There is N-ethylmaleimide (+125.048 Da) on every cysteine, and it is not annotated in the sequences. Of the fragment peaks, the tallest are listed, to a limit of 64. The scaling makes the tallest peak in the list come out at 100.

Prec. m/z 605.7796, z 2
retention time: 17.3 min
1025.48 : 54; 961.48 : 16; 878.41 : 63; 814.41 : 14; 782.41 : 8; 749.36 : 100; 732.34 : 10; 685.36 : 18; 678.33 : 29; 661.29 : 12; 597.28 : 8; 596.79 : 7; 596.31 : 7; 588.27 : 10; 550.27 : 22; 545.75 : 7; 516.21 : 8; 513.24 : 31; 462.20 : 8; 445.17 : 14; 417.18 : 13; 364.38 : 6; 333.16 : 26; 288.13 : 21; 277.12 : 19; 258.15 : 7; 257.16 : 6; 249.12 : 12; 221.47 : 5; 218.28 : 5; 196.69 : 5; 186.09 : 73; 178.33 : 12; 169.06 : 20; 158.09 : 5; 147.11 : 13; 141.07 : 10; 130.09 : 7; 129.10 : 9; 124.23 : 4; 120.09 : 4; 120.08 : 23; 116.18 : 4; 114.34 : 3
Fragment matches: 147.11 = y1, 550.27 = y4, 678.33 = y5, 749.36 = y6, 878.41 = y7, 1025.48 = y8, 513.24 = y8++, 186.09 = b2, 333.16 = b3, 462.20 = b4, 661.29 = b6, 129.10 = y1-H2O, 130.09 = y1-NH3, 257.16 = y2-H2O, 258.15 = y2-NH3, 685.36 = y6-CH4SO, 732.34 = y6-NH3, 814.41 = y7-CH4SO, 961.48 = y8-CH4SO, 169.06 = b2-NH3, 445.17 = b4-NH3, 516.21 = b5-NH3, 158.09 = a2, 596.79 = p-H2O++, 597.28 = p-NH3++, 249.12 = internal FE-CO, 277.12 = internal FE, 120.08 = imm F
Potential peptides:
1. ANFEAQM(ox)QQK - 0.99
PTMs: oxidation on M7; Chemical formula: C50H79N15O18S; Monoisotopic mass: 1209.5448 Da; Precursor mass error: -0.1 ppm; Explained intensity: 84%; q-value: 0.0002; Observed mass: 1209.545 Da

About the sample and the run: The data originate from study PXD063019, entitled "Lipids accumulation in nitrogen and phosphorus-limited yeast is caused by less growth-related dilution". The study covers Yarrowia lipolytica and Rhodotorula toruloides. The sample: strain: IFO0880; material: cells; method: label-free data-dependent acquisition, Orbitrap Fusion Lumos. Cleaved with trypsin. Fragmentation = HCD.